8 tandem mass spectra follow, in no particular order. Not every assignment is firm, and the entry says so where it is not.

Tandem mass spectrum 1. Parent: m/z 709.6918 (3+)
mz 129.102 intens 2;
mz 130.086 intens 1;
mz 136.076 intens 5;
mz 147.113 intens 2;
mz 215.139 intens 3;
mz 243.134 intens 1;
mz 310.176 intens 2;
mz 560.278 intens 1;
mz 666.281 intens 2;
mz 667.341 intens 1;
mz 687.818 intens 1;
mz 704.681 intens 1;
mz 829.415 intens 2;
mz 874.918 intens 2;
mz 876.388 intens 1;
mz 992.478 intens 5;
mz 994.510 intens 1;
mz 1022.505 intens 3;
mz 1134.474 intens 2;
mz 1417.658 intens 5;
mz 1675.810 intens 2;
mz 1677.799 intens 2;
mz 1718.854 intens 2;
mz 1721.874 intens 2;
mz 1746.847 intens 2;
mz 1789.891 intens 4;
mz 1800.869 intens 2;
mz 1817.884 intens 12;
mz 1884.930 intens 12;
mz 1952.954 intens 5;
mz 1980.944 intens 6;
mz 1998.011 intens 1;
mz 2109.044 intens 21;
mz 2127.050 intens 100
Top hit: unassigned
Precursor neutral mass: 2126.054 Da

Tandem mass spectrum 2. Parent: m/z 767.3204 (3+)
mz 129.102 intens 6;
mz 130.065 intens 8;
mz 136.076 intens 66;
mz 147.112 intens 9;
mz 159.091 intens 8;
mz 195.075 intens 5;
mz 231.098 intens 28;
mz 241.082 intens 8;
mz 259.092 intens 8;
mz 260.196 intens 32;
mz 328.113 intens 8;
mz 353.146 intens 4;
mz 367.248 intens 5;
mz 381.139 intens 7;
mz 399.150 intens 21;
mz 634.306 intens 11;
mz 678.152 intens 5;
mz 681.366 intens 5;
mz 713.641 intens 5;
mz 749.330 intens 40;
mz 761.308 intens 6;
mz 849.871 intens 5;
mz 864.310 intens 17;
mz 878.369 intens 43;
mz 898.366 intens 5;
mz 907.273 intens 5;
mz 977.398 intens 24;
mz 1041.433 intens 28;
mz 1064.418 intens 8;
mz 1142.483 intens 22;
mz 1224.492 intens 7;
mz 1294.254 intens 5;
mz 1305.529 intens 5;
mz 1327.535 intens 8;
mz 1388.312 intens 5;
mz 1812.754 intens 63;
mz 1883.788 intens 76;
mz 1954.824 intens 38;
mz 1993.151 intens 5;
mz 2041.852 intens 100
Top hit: EESAADWALYTYEDGSDDLK, carrying a sodium ion in place of a proton (+21.982 Da) at an undetermined site
Confidence: 0.90
Source protein: Drebrin (DBN1, Q16643)
Protein positions: 23-42
Precursor neutral mass: 2298.939 Da
Peak assignments:
mz 129.102 intens 6 = y1-H2O+;
mz 130.065 intens 8 = ?;
mz 136.076 intens 66 = imm(Y);
mz 147.112 intens 9 = y1+;
mz 159.091 intens 8 = imm(W);
mz 195.075 intens 5 = ?;
mz 231.098 intens 28 = a2+;
mz 241.082 intens 8 = b2-H2O+;
mz 259.092 intens 8 = b2+;
mz 260.196 intens 32 = y2+;
mz 328.113 intens 8 = b3-H2O+;
mz 353.146 intens 4 = ?;
mz 367.248 intens 5 = ?;
mz 381.139 intens 7 = ?;
mz 399.150 intens 21 = b4-H2O+;
mz 634.306 intens 11 = y6+;
mz 678.152 intens 5 = ?;
mz 681.366 intens 5 = ?;
mz 713.641 intens 5 = ?;
mz 749.330 intens 40 = y7+;
mz 761.308 intens 6 = ?;
mz 849.871 intens 5 = ?;
mz 864.310 intens 17 = b8-H2O+;
mz 878.369 intens 43 = y8+;
mz 898.366 intens 5 = y15-NH3++;
mz 907.273 intens 5 = ?;
mz 977.398 intens 24 = b9-H2O+;
mz 1041.433 intens 28 = y9+;
mz 1064.418 intens 8 = ?;
mz 1142.483 intens 22 = y10+;
mz 1224.492 intens 7 = ?;
mz 1294.254 intens 5 = ?;
mz 1305.529 intens 5 = ?;
mz 1327.535 intens 8 = ?;
mz 1388.312 intens 5 = ?;
mz 1812.754 intens 63 = y15+;
mz 1883.788 intens 76 = y16+;
mz 1954.824 intens 38 = y17+;
mz 1993.151 intens 5 = ?;
mz 2041.852 intens 100 = y18+

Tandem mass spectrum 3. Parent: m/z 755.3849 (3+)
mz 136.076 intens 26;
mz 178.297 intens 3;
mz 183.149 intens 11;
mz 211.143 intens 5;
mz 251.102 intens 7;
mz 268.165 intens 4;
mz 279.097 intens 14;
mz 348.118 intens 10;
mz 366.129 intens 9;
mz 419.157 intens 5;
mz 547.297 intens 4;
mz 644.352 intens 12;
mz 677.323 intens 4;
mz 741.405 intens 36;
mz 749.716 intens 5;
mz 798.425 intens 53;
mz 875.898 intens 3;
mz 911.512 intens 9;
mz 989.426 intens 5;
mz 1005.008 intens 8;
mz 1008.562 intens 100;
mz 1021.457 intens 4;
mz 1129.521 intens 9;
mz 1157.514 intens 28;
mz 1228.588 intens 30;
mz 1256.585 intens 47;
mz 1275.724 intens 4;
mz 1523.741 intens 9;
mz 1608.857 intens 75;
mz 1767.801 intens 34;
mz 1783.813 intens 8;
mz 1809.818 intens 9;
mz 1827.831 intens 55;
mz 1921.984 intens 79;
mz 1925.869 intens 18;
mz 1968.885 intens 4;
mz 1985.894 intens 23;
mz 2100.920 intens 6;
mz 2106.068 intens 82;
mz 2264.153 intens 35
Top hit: ASPSPTDPVVPAVPIGPPPAGFR, carrying a calcium ion in place of two protons (+37.947 Da) at an undetermined site
Confidence: 0.90
Source protein: Pyruvate carboxylase, mitochondrial (PC, P11498)
Protein positions: 520-542
Precursor neutral mass: 2263.133 Da
Peak assignments:
mz 136.076 intens 26 = ?;
mz 178.297 intens 3 = ?;
mz 183.149 intens 11 = int. PI-CO;
mz 211.143 intens 5 = int. PI;
mz 251.102 intens 7 = ?;
mz 268.165 intens 4 = int. VPA;
mz 279.097 intens 14 = ?;
mz 348.118 intens 10 = ?;
mz 366.129 intens 9 = ?;
mz 419.157 intens 5 = ?;
mz 547.297 intens 4 = y5+;
mz 644.352 intens 12 = y6+;
mz 677.323 intens 4 = ?;
mz 741.405 intens 36 = y7+;
mz 749.716 intens 5 = precursor-NH3+++;
mz 798.425 intens 53 = y8+;
mz 875.898 intens 3 = ?;
mz 911.512 intens 9 = y9+;
mz 989.426 intens 5 = b10+;
mz 1005.008 intens 8 = y20++;
mz 1008.562 intens 100 = y10+;
mz 1021.457 intens 4 = ?;
mz 1129.521 intens 9 = a12+;
mz 1157.514 intens 28 = b12+;
mz 1228.588 intens 30 = a13+;
mz 1256.585 intens 47 = b13+;
mz 1275.724 intens 4 = y13+;
mz 1523.741 intens 9 = b16+;
mz 1608.857 intens 75 = ?;
mz 1767.801 intens 34 = ?;
mz 1783.813 intens 8 = ?;
mz 1809.818 intens 9 = ?;
mz 1827.831 intens 55 = ?;
mz 1921.984 intens 79 = y19+;
mz 1925.869 intens 18 = ?;
mz 1968.885 intens 4 = ?;
mz 1985.894 intens 23 = ?;
mz 2100.920 intens 6 = ?;
mz 2106.068 intens 82 = y21+;
mz 2264.153 intens 35 = ?

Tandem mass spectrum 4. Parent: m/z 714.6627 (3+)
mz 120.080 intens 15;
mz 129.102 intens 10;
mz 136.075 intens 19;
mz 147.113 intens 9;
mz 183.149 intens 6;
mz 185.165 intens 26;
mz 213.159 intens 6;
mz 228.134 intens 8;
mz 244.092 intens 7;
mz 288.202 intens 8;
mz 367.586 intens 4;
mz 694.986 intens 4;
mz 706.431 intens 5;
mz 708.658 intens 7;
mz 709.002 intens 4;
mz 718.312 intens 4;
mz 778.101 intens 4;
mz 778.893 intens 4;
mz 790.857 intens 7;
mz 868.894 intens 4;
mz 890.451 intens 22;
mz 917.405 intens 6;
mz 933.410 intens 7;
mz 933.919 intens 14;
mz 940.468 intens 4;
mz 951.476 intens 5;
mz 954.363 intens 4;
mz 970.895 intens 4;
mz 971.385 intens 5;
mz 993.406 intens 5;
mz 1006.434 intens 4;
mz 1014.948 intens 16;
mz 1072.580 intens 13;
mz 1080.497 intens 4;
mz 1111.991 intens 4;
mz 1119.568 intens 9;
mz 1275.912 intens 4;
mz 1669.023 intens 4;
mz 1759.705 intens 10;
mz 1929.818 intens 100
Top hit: unidentified
Precursor neutral mass: 2140.966 Da

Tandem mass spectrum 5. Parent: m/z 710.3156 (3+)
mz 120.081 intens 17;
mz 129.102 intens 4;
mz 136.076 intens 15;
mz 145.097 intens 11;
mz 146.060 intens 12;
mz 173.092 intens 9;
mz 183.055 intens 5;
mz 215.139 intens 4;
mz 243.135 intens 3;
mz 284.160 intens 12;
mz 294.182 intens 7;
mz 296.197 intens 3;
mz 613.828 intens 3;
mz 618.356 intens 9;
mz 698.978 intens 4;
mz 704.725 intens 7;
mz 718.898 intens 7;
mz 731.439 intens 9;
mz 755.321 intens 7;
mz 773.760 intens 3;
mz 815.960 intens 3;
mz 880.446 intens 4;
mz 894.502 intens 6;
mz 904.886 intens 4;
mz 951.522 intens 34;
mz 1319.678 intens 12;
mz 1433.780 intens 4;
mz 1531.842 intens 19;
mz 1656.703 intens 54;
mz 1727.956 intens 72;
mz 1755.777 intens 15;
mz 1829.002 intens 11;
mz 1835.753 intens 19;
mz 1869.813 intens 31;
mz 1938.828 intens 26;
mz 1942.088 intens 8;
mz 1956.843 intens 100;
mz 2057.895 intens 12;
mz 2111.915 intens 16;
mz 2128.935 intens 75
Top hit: not identified
Precursor neutral mass: 2127.925 Da

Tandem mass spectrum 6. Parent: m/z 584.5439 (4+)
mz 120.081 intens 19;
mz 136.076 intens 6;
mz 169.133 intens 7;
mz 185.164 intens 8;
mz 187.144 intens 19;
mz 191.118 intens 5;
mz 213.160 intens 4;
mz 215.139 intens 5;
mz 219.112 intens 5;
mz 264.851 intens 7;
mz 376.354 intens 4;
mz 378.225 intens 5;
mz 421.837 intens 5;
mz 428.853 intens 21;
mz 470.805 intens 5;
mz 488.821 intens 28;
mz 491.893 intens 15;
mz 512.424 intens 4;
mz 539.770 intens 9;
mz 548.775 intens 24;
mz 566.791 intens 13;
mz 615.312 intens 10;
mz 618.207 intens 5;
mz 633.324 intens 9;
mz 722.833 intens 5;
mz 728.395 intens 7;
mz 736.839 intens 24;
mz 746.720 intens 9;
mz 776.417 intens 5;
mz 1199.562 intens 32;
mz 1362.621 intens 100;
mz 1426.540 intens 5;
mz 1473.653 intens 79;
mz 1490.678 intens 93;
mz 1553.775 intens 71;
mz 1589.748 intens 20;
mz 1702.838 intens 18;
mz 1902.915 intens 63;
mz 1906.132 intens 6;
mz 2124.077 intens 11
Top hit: FATLAELVQYYMEHH[+57.0215]GQLK
Confidence: 0.20
Competing matches: FATLAELVQYYMEH[+57.0215]HGQLK [0.15]
Localization is not certain.
Precursor neutral mass: 2334.146 Da
Peak assignments for the first candidate:
mz 120.081 intens 19 = imm(F);
mz 136.076 intens 6 = imm(Y);
mz 169.133 intens 7 = ?;
mz 185.164 intens 8 = int. LV-CO;
mz 187.144 intens 19 = int. TL-CO;
mz 191.118 intens 5 = a2+;
mz 213.160 intens 4 = int. LV;
mz 215.139 intens 5 = int. TL;
mz 219.112 intens 5 = b2+;
mz 264.851 intens 7 = ?;
mz 376.354 intens 4 = ?;
mz 378.225 intens 5 = ?;
mz 421.837 intens 5 = ?;
mz 428.853 intens 21 = ?;
mz 470.805 intens 5 = ?;
mz 488.821 intens 28 = ?;
mz 491.893 intens 15 = ?;
mz 512.424 intens 4 = ?;
mz 539.770 intens 9 = ?;
mz 548.775 intens 24 = ?;
mz 566.791 intens 13 = ?;
mz 615.312 intens 10 = b6-H2O+;
mz 618.207 intens 5 = ?;
mz 633.324 intens 9 = b6+;
mz 722.833 intens 5 = ?;
mz 728.395 intens 7 = b7-H2O+;
mz 736.839 intens 24 = y11-H2O++;
mz 746.720 intens 9 = ?;
mz 776.417 intens 5 = y6+;
mz 1199.562 intens 32 = y9+;
mz 1362.621 intens 100 = y10+;
mz 1426.540 intens 5 = ?;
mz 1473.653 intens 79 = y11-NH3+;
mz 1490.678 intens 93 = y11+;
mz 1553.775 intens 71 = ?;
mz 1589.748 intens 20 = y12+;
mz 1702.838 intens 18 = y13+;
mz 1902.915 intens 63 = y15+;
mz 1906.132 intens 6 = ?;
mz 2124.077 intens 11 = ?

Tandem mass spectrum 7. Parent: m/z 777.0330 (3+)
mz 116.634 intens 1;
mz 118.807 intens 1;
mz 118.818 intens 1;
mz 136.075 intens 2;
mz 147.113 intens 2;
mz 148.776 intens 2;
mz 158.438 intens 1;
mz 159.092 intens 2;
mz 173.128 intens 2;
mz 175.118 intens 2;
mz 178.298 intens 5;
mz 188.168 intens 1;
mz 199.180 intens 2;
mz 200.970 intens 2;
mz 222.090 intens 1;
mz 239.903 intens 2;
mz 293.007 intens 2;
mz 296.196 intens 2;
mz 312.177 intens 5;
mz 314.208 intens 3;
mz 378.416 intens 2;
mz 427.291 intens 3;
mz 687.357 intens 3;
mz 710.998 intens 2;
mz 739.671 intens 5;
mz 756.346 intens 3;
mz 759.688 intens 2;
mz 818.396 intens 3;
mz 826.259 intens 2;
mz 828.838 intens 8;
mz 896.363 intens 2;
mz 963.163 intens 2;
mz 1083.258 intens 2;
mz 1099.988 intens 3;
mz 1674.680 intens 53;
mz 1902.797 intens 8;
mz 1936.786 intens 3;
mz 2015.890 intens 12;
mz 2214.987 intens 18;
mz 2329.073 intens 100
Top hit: ISLLLDPGSFVESDMFVEHR with a calcium ion in place of two protons (+37.947 Da); the site is not settled
Confidence: 0.40
Precursor neutral mass: 2328.077 Da
Peak assignments:
mz 116.634 intens 1 = ?;
mz 118.807 intens 1 = ?;
mz 118.818 intens 1 = ?;
mz 136.075 intens 2 = ?;
mz 147.113 intens 2 = ?;
mz 148.776 intens 2 = ?;
mz 158.438 intens 1 = ?;
mz 159.092 intens 2 = ?;
mz 173.128 intens 2 = a2+;
mz 175.118 intens 2 = y1+;
mz 178.298 intens 5 = ?;
mz 188.168 intens 1 = ?;
mz 199.180 intens 2 = ?;
mz 200.970 intens 2 = ?;
mz 222.090 intens 1 = ?;
mz 239.903 intens 2 = ?;
mz 293.007 intens 2 = ?;
mz 296.196 intens 2 = b3-H2O+;
mz 312.177 intens 5 = y2+;
mz 314.208 intens 3 = b3+;
mz 378.416 intens 2 = ?;
mz 427.291 intens 3 = b4+;
mz 687.357 intens 3 = y5+;
mz 710.998 intens 2 = ?;
mz 739.671 intens 5 = ?;
mz 756.346 intens 3 = ?;
mz 759.688 intens 2 = ?;
mz 818.396 intens 3 = y6+;
mz 826.259 intens 2 = ?;
mz 828.838 intens 8 = y14-H2O++;
mz 896.363 intens 2 = ?;
mz 963.163 intens 2 = ?;
mz 1083.258 intens 2 = ?;
mz 1099.988 intens 3 = y19-NH3++;
mz 1674.680 intens 53 = y14+;
mz 1902.797 intens 8 = y16+;
mz 1936.786 intens 3 = ?;
mz 2015.890 intens 12 = y17+;
mz 2214.987 intens 18 = ?;
mz 2329.073 intens 100 = precursor+

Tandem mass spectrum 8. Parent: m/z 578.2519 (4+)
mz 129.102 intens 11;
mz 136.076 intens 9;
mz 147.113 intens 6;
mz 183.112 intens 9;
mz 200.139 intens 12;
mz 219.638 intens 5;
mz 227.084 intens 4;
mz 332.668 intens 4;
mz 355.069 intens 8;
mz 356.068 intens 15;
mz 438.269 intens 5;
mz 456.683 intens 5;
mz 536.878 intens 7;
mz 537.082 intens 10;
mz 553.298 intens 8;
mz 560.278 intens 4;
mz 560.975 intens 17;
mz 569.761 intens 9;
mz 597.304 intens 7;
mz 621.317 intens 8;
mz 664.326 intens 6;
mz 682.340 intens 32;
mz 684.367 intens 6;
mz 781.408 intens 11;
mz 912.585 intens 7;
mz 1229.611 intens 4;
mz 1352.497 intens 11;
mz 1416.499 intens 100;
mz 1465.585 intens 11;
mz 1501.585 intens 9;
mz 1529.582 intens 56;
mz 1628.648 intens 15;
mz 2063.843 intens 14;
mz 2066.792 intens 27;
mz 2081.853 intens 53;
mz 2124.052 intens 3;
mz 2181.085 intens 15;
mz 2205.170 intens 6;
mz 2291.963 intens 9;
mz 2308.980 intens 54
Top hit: TSQNSELNNM[+15.9949]QDLVEDYKK and a calcium ion in place of two protons (+37.947 Da), position not fixed by the fragments
Confidence: 0.40
Precursor neutral mass: 2308.978 Da
Peak assignments:
mz 129.102 intens 11 = y1-H2O+;
mz 136.076 intens 9 = imm(Y);
mz 147.113 intens 6 = y1+;
mz 183.112 intens 9 = ?;
mz 200.139 intens 12 = ?;
mz 219.638 intens 5 = y3++;
mz 227.084 intens 4 = ?;
mz 332.668 intens 4 = y5-H2O++;
mz 355.069 intens 8 = ?;
mz 356.068 intens 15 = ?;
mz 438.269 intens 5 = y3+;
mz 456.683 intens 5 = ?;
mz 536.878 intens 7 = ?;
mz 537.082 intens 10 = ?;
mz 553.298 intens 8 = y4+;
mz 560.278 intens 4 = ?;
mz 560.975 intens 17 = ?;
mz 569.761 intens 9 = ?;
mz 597.304 intens 7 = ?;
mz 621.317 intens 8 = ?;
mz 664.326 intens 6 = y5-H2O+;
mz 682.340 intens 32 = y5+;
mz 684.367 intens 6 = ?;
mz 781.408 intens 11 = y6+;
mz 912.585 intens 7 = ?;
mz 1229.611 intens 4 = ?;
mz 1352.497 intens 11 = b12-CH4SO+;
mz 1416.499 intens 100 = b12+;
mz 1465.585 intens 11 = b13-CH4SO+;
mz 1501.585 intens 9 = a13+;
mz 1529.582 intens 56 = b13+;
mz 1628.648 intens 15 = b14+;
mz 2063.843 intens 14 = ?;
mz 2066.792 intens 27 = ?;
mz 2081.853 intens 53 = ?;
mz 2124.052 intens 3 = ?;
mz 2181.085 intens 15 = ?;
mz 2205.170 intens 6 = ?;
mz 2291.963 intens 9 = ?;
mz 2308.980 intens 54 = ?

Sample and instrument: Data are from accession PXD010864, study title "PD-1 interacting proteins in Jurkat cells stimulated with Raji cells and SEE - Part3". Origin (species): Homo sapiens. Protease: trypsin. MS used: Orbitrap Fusion Lumos. The software merged each recognised isotope cluster into one peak at charge 1.